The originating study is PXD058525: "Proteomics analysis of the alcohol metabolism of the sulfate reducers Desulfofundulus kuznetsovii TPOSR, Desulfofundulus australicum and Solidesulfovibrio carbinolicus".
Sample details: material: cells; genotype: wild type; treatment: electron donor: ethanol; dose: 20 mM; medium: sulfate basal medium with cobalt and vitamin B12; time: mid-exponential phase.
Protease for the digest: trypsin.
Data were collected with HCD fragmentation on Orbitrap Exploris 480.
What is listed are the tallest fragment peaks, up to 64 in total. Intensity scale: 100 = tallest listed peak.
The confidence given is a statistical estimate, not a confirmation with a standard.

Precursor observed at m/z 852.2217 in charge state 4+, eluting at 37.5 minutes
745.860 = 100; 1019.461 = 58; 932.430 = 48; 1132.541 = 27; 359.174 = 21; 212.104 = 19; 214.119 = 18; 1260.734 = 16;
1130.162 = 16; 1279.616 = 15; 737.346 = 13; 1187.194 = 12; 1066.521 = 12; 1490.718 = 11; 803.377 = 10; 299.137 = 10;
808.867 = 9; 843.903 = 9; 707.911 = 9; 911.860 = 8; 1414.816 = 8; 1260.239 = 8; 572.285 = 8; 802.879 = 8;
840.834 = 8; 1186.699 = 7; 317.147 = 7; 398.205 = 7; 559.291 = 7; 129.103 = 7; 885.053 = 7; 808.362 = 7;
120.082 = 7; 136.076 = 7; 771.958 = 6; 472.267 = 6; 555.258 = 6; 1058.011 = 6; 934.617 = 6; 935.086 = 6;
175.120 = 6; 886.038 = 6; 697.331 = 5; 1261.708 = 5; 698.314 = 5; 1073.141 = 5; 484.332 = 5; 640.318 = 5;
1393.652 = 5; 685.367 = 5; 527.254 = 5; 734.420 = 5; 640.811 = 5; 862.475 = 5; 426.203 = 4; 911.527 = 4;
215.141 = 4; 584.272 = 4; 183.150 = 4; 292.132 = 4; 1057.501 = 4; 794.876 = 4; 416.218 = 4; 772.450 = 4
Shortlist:
  TGGTVEEGGVFINNYVLLKPVKDLQSYPVIR (0.90)
Modifications: none
Calculated mass: 3404.8344 Da
Error: +6.8 ppm
Bonds covered: 14 of 30
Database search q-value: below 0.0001
Protein: SufD family Fe-S cluster assembly protein (C3Y92_11280, A0A4P6HNY0)
Residues: 198-228
Assignments: imm F 120.082, imm Y 136.076, y1 175.120, int GGV 214.119, b4-H2O 299.137, b4 317.147, b5-H2O 398.205, b5 416.218, y12 3+ 472.267, y4 484.332, b6-H2O 527.254, y12 2+ 707.911, y6 734.420, y13 2+ 771.958, y7 862.475, y15 2+ 885.053, y24 3+ 911.527, y24 3+ 13C 911.860, y18 2+ 1073.141, y19 2+ 1130.162, y20 2+ 1186.699, y20 2+ 13C 1187.194, y21 2+ 1260.239, y21 2+ 13C 1260.734, y12 1414.816